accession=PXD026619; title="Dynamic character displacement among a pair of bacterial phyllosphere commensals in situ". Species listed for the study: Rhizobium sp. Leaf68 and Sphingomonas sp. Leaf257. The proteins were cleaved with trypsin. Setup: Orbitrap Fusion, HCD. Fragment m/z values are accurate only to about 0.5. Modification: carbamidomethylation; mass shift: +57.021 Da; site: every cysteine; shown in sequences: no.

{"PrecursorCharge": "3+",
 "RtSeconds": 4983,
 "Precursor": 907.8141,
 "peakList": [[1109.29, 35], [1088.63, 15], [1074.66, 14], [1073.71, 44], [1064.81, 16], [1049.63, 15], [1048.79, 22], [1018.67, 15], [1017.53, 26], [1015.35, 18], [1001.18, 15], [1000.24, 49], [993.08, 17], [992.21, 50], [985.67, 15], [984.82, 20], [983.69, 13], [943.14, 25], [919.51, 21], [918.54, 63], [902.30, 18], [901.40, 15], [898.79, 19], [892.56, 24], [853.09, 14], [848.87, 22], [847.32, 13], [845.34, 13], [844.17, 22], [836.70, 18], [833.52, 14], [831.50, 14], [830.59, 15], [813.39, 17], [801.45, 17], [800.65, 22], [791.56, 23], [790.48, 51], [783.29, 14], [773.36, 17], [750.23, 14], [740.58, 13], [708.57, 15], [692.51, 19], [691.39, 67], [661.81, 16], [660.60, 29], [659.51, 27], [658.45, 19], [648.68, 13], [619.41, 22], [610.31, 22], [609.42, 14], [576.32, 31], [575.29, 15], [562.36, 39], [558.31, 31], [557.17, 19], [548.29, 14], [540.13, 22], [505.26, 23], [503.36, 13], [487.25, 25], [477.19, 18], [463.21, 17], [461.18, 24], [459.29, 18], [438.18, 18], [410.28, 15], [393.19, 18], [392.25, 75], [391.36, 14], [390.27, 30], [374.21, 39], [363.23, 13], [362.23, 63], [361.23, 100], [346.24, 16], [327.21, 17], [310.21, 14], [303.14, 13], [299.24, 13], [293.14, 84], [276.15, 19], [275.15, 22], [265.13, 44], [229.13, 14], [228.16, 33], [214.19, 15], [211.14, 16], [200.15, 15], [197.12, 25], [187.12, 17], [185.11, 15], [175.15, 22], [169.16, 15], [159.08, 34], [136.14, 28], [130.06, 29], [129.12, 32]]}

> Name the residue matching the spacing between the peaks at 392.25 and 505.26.
The step is 113.01; leucine or isoleucine (L/I) has residue mass 113.08 and matches it.

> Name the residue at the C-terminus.
Arginine, written R.

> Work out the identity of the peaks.
| m/z | ion |
|---|---|
| 175.15 | y1 |
| 303.14 | y2 |
| 390.27 | y3 |
| 562.36 | y5 |
| 691.39 | y6 |
| 790.48 | y7 |
| 918.54 | y8 |
| 1017.53 | y9 |
| 1088.63 | y10 |
| 892.56 | y17++ |
| 943.14 | y18++ |
| 1000.24 | y19++ |
| 1073.71 | y20++ |
| 1109.29 | y21++ |
| 293.14 | b2 |
| 392.25 | b3 |
| 505.26 | b4 |
| 576.32 | b5 |
| 853.09 | b16++ |
| 275.15 | b2-H2O |
| 374.21 | b3-H2O |
| 558.31 | b5-H2O |
| 265.13 | a2 |
| 136.14 | immonium Y |
| 393.19 | b3 isotope |
| 692.51 | y6 isotope |
| 791.56 | y7 isotope |
| 919.51 | y8 isotope |
| 1018.67 | y9 isotope |

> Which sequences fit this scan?
EYVIAFNTSAKPLAQAVQVETASQR
Probability: 99%